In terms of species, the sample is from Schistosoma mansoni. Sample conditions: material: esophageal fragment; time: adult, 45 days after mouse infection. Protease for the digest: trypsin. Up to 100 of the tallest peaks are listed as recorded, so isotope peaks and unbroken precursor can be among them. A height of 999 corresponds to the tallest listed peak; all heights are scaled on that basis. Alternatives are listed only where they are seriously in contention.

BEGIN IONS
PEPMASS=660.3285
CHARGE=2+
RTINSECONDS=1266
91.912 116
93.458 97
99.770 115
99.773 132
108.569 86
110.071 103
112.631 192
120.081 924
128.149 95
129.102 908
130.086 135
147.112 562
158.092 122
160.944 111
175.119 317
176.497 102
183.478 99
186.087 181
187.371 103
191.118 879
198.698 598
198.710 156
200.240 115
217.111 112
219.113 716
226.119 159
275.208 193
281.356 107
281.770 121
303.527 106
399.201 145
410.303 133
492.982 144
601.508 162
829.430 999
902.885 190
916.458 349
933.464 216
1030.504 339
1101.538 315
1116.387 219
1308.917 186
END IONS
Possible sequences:
1. AFANSPEHYKR, 0.99
PTMs: none | Calculated monoisotopic mass: 1318.6418 Da | Mass error: +0.5 ppm | Matched intensity: 47% | Bond coverage: 5 of 10 | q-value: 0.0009 | Precursor neutral mass: 1318.642 Da | Order not shown by the fragments: A1-F2, P6-K10
Fragment ions: [(175.119, "y1"), (829.430, "y6"), (916.458, "y7"), (1030.504, "y8"), (1101.538, "y9"), (219.113, "b2"), (158.092, "y1-NH3"), (191.118, "a2"), (186.087, "int AN"), (110.071, "immonium H"), (120.081, "immonium F")]